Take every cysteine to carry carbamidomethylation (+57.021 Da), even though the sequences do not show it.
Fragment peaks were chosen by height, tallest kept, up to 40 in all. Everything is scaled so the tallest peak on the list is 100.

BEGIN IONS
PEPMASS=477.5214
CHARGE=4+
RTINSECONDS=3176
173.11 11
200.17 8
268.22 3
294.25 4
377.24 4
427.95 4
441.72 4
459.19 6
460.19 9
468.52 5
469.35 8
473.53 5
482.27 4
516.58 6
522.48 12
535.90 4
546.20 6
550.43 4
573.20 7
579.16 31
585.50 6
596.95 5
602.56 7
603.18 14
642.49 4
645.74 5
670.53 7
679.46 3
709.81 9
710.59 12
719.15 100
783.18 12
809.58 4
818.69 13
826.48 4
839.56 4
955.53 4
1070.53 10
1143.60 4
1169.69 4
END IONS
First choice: TAVAKPGLVDEFEKKFK [99%]
Calculated mass: 1906.0564 Da | Mass error: +0.0 ppm | Organism: Pogona vitticeps | Residues the ladder does not order: T1-A2, P6-L8, F12-K15, F16-K17
Annotation: 719.15 = y12 2+, 579.16 = y15 3+, 818.69 = y14 2+, 522.48 = y13 3+, 783.18 = y13 2+, 173.11 = b2, 1070.53 = y8, 709.81 = y12-H2O 2+, 546.20 = y14 3+, 585.50 = y9 2+, 535.90 = y8 2+, 826.48 = y6, 955.53 = y7, 1169.69 = y9, 294.25 = y2

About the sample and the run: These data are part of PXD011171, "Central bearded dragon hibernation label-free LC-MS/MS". The analysed material came from Pogona vitticeps. Proteolysis was carried out with trypsin. Measured on Orbitrap Fusion Lumos. The fragment scans are low resolution (about ±0.5 m/z).